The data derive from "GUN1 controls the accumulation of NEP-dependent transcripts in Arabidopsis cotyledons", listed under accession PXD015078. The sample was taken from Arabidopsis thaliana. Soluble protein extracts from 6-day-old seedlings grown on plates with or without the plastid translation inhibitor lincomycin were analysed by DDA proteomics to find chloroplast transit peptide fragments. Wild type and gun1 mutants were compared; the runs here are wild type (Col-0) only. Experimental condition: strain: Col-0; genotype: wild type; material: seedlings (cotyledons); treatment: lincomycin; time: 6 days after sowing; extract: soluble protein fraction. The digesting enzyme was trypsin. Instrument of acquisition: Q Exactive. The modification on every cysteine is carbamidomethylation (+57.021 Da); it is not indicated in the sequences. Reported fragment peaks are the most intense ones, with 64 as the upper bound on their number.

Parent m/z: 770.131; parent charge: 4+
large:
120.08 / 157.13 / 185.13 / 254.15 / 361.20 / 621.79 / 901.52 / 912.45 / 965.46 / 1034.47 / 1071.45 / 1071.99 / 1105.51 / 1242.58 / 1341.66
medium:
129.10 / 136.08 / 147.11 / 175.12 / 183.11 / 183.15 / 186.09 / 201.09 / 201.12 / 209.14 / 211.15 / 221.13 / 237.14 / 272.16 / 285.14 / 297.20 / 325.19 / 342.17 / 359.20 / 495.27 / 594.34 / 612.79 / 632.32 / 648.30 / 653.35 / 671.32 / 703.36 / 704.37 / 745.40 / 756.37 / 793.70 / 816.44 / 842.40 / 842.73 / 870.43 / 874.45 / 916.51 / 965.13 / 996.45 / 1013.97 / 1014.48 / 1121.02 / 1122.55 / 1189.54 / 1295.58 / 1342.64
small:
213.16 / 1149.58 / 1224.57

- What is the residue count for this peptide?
  Length: 28 residues.

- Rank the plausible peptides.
  ALSAPIFHVN(deam)GDDVEAVVHACELAAEWR [0.95]

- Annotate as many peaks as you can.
  120.08: imm. F | 157.13: a(2) | 175.12: y(1) | 183.11: LS-H2O internal | 183.15: PI-CO internal | 185.13: b(2) | 201.09: EA internal | 201.12: LS internal | 209.14: HV-CO internal | 211.15: PI internal | 237.14: HV internal | 254.15: b(3)-H2O | 272.16: b(3) | 285.14: FH internal | 325.19: b(4)-H2O | 361.20: y(2) | 495.27: PIFH internal | 594.34: PIFHV internal | 612.79: y(10)-H2O(2+) | 621.79: y(10)(2+) | 632.32: y(5) | 671.32: y(11)(2+) | 745.40: y(6) | 756.37: y(13)(2+) | 842.40: y(22)(3+) | 842.73: y(22)(3+) M+1 | 870.43: y(15)(2+) | 874.45: y(7) | 912.45: y(24)(3+) | 965.13: y(26)(3+) | 965.46: y(26)(3+) M+1 | 1013.97: y(18)(2+) | 1014.48: y(18)(2+) M+1 | 1034.47: y(8) | 1105.51: y(9) | 1121.02: y(20)(2+) | 1189.54: y(21)(2+) | 1224.57: y(10)-H2O | 1242.58: y(10) | 1341.66: y(11)